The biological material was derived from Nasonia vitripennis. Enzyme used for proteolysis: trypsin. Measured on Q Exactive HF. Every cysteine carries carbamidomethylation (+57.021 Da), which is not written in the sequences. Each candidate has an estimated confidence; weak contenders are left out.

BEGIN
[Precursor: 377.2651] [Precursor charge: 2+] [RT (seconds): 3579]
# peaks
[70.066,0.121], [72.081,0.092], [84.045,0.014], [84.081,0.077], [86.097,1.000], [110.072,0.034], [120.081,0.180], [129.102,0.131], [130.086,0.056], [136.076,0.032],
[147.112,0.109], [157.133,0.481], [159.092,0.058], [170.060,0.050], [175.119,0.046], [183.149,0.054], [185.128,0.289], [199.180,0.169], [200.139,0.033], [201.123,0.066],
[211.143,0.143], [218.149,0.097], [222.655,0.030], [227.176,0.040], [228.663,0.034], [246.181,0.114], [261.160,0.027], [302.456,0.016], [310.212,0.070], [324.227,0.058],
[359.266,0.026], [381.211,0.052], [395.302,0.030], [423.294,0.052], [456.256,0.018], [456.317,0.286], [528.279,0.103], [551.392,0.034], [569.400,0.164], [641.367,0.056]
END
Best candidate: ALLPLVK
Reliability: low
Runners-up: AIIPIVK, low
These differ only by I and L, which have the same mass.
Measured neutral mass: 752.516 Da
Ion assignments (best match): 147.112: y1; 246.181: y2; 359.266: y3; 456.317: y4; 228.663: y4++; 569.400: y5; 185.128: b2; 129.102: y1-H2O; 130.086: y1-NH3; 157.133: a2; 183.149: int(LP-CO); 199.180: int(LL-CO); 211.143: int(LP); 227.176: int(LL); 310.212: int(PLV); 324.227: int(LLP); 423.294: int(LPLV); 70.066: Imm-P; 72.081: Imm-V; 84.081: Imm-K-NH3; 86.097: Imm-L/I